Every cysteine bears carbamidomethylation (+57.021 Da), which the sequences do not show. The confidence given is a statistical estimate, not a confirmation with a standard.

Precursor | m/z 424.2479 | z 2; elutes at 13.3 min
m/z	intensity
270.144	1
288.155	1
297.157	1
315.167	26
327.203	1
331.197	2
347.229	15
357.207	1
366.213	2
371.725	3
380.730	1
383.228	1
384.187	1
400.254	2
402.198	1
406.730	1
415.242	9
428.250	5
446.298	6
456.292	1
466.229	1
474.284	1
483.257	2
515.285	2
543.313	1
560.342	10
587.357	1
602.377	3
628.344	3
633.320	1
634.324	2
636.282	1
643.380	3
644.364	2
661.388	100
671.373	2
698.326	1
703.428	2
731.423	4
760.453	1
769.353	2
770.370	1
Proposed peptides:
  SVTNVISK	near certain, 99%
Modifications: none | Precursor error: +0.2 ppm | Matched intensity: 84% | Bond coverage: 5 of 7 | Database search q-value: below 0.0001 | Protein's organism: Myxococcus xanthus | Residues whose order the peaks leave open: I6-K8
What each peak is: 347.229 y3; 446.298 y4; 560.342 y5; 661.388 y6; 331.197 y6 2+; 760.453 y7; 380.730 y7 2+; 288.155 b3; 402.198 b4; 543.313 y5-NH3; 643.380 y6-H2O; 644.364 y6-NH3; 371.725 y7-H2O 2+; 270.144 b3-H2O; 384.187 b4-H2O; 483.257 b5-H2O; 415.242 precursor-H2O 2+; 297.157 int(VTN-H2O); 315.167 int(VTN); 327.203 int(NVI); 428.250 int(TNVI)

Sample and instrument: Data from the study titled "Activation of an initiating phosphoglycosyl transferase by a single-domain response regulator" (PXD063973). The sample was prepared from Myxococcus xanthus DK 1622. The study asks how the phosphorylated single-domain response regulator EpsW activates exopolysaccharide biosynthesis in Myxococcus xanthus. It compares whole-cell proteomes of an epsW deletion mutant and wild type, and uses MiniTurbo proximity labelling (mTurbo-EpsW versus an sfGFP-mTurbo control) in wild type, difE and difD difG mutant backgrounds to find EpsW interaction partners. Conditions of this sample: strain: DK1622 background; material: cells. Enzymatic digestion was performed using trypsin. The spectra come from Orbitrap Exploris 480, and fragmentation was by HCD.